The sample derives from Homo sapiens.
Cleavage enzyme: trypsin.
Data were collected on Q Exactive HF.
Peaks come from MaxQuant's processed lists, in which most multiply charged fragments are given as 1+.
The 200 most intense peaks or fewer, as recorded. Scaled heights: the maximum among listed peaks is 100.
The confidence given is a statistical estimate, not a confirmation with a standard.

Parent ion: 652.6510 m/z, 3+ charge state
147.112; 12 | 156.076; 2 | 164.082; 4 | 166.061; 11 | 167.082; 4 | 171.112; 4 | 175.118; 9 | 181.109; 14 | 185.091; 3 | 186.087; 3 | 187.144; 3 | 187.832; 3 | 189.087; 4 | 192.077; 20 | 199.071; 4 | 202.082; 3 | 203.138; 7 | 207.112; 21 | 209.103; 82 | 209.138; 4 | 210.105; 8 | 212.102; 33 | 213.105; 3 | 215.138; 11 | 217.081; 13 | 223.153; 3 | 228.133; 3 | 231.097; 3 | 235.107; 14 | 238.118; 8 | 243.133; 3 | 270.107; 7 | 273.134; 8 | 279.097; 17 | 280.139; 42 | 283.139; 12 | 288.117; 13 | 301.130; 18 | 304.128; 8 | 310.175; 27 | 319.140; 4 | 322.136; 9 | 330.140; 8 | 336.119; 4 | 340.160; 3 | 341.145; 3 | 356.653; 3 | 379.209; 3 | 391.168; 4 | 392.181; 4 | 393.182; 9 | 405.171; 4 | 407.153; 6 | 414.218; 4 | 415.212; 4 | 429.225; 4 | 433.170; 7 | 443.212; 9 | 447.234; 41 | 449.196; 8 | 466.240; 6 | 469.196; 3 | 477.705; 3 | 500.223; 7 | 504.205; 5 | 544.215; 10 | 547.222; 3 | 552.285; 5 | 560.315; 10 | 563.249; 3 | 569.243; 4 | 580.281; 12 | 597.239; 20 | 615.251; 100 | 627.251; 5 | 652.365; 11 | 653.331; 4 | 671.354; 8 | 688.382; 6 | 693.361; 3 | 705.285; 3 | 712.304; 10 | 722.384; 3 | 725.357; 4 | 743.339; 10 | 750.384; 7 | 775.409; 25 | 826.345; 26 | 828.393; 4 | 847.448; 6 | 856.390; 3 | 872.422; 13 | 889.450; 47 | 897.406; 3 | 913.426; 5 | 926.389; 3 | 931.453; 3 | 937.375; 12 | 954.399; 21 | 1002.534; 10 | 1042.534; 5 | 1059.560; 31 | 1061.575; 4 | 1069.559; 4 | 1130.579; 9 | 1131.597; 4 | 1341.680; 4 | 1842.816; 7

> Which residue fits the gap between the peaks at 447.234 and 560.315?
Gap 113.081: leucine or isoleucine (L/I), residue mass 113.084.

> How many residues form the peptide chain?
18 residues in total.

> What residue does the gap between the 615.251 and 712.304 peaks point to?
With a residue mass of 97.053, proline (P) matches the gap of 97.053.

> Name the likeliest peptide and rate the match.
1) AHAYGDPNAGLNSQLHYK, confident

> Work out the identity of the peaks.
y1 147.112, int. GL 171.112, a2 181.109, int. NA 186.087, int. NS 202.082, int. AY-28 207.112, b2 209.103, b2 isotope 210.105, int. PN 212.102, int. PN isotope 213.105, int. LN 228.133, int. AY 235.107, int. GDP 270.107, int. HY-28 273.134, b3 280.139, int. PNA 283.139, int. HY 301.130, y2 310.175, int. NSQ 330.140, int. YGD 336.119, int. PNAG 340.160, b7^2 356.653, int. QLH 379.209, int. AYGD 407.153, y3-18 429.225, int. YGDP 433.170, y3 447.234, b9^2 449.196, int. SQLH 466.240, b10-17^2 469.196, b10^2 477.705, b5 500.223, y4 560.315, b6-18 597.239, b6 615.251, y12^2 671.354, y5 688.382, b7 712.304, y6 775.409, b8 826.345, y7-17 872.422, y7 889.450, b10-17 937.375, b10 954.399, y8 1002.534, y9-17 1042.534, y9 1059.560, y12 1341.680

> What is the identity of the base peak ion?
It is b6 at m/z 615.251: the first 6 residues (AHAYGD), charge 1+.

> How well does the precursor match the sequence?
Theoretical m/z = 652.6501, thus error = +1.3 ppm.

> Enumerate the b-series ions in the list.
b2, b3, b5, b6, b7, b8, b9 and b10.